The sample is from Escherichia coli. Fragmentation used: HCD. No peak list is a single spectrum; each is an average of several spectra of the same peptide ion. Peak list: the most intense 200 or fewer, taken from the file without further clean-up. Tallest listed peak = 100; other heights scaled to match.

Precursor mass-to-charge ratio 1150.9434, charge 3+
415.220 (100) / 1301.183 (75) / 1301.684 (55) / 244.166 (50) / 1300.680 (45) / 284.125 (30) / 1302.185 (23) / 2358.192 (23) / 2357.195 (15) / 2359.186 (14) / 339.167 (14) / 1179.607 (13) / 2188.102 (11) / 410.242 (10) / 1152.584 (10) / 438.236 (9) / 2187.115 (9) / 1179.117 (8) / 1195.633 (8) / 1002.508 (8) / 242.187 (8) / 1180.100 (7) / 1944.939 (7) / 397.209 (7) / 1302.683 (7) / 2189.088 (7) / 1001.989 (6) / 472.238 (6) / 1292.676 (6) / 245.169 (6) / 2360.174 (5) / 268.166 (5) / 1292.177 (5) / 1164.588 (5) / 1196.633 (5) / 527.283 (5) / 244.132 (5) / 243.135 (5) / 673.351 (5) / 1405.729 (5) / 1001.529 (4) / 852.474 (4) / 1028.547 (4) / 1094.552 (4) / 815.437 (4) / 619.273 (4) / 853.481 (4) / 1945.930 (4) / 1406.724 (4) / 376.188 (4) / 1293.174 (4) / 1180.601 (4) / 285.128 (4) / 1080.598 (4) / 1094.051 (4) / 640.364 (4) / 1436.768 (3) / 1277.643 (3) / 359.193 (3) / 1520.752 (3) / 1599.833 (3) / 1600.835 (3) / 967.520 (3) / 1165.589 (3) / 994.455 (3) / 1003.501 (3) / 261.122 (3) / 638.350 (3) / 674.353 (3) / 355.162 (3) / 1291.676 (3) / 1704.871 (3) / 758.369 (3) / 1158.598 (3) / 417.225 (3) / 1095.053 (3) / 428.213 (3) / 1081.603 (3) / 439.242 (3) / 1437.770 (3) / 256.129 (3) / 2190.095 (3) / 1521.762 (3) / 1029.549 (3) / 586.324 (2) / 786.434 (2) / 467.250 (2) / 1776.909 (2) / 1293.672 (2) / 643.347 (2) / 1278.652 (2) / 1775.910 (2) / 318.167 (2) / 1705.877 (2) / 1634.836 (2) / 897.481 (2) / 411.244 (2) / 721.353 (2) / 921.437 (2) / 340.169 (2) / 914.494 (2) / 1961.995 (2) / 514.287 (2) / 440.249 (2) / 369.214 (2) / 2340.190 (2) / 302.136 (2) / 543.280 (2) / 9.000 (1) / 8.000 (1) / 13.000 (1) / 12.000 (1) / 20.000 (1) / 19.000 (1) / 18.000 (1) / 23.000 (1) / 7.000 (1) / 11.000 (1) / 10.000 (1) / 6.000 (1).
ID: VLFTFN(deam)KATLKPEGQAALDQLYSQLSNLDPK
How sure: 0.99
Theoretical neutral mass: 3449.8082 Da
Explained intensity: 48%
Residues the ladder does not order: V1-K7, A8-K11, P12-Q15, A17-L18, Q20-L21, N27-L28, P30-K31
Ion assignments: 1301.183 = y24++ isotope | 1301.684 = y24++ 2nd isotope | 244.166 = y2+ | 1300.680 = y24++ | 284.125 = internal-PEG | 1302.185 = y24++ 3rd isotope | 2188.102 = y20+ isotope | 2187.115 = y20+ | 2189.088 = y20+ 2nd isotope | 1292.676 = y24-NH3++ isotope | 245.169 = y2+ isotope | 1292.177 = y24-NH3++ | 1164.588 = y10+ | 673.351 = y6+ | 1405.729 = y12+ | 1001.529 = y9+ | 1094.552 = y20++ isotope | 1406.724 = y12+ isotope | 1293.174 = y24-NH3++ 2nd isotope | 285.128 = internal-PEG isotope | 1094.051 = y20++ | 359.193 = y3+ | 1520.752 = y13+ | 1165.589 = y10+ isotope | 674.353 = y6+ isotope | 1291.676 = y24-H2O++ | 1704.871 = y15+ | 417.225 = b7-H2O++ | 1095.053 = y20++ 2nd isotope | 428.213 = internal-ALDQ | 2190.095 = y20+ 3rd isotope | 1521.762 = y13+ isotope | 586.324 = y5+ | 786.434 = y7+ | 1776.909 = y16+ isotope | 1293.672 = y24-NH3++ 3rd isotope | 1775.910 = y16+ | 1705.877 = y15+ isotope | 897.481 = y8-NH3+ | 914.494 = y8+